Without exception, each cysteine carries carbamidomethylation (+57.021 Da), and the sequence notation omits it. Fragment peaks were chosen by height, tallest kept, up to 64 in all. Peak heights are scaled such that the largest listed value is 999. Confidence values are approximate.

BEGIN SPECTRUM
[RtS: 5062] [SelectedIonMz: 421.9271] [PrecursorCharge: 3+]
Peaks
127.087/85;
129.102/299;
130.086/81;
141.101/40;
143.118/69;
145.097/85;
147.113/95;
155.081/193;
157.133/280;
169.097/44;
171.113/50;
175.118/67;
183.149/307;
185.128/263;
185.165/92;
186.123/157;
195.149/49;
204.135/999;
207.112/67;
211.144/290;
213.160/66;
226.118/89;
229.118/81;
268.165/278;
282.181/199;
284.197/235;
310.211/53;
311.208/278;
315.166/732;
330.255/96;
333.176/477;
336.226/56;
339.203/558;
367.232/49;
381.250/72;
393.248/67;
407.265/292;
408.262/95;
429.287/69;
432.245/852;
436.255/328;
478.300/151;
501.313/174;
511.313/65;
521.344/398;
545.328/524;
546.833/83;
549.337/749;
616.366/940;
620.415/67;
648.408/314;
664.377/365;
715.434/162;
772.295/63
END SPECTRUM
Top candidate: GPLAPLVALVEGK (99%)
Calculated mass: 1262.7598 Da | Cleavages seen: 11 of 12 | Measured neutral mass: 1262.759 Da | Residues whose order the peaks leave open: G1-P2
What each peak is:
127.087 → a2
129.102 → y1-H2O
130.086 → y1-NH3
141.101 → internal AP-CO
143.118 → internal VA-CO
147.113 → y1
155.081 → b2
157.133 → internal LA-CO
169.097 → internal AP
171.113 → internal VA
183.149 → internal PL-CO
185.128 → internal LA
185.165 → internal LV-CO
186.123 → y2-H2O
204.135 → y2
211.144 → internal PL
213.160 → internal LV
229.118 → internal VE
268.165 → b3
282.181 → internal PLA
284.197 → internal LVA
310.211 → internal PLV
311.208 → a4
315.166 → y3-H2O
333.176 → y3
339.203 → b4
381.250 → internal APLV
408.262 → a5
432.245 → y4
436.255 → b5
521.344 → a6
545.328 → y5
546.833 → y11-NH3++
549.337 → b6
616.366 → y6
620.415 → a7
648.408 → b7
715.434 → y7

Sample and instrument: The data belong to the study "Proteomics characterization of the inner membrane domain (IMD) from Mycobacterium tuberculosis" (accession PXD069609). Sample species: Mycobacterium tuberculosis TBR27. Membrane domains of Mycobacterium tuberculosis were separated by sucrose density gradient into the inner membrane domain (IMD) and the conventional plasma membrane-cell wall fraction (PM-CW). Proteomes were compared in biological triplicates. A separate IP experiment used PyrD-HA to purify IMD vesicles, with wild-type as negative control. The sample: material: inner membrane domain fraction; medium: Middlebrook 7H9 with OADC. The protease used was trypsin. Spectrometer: Q Exactive.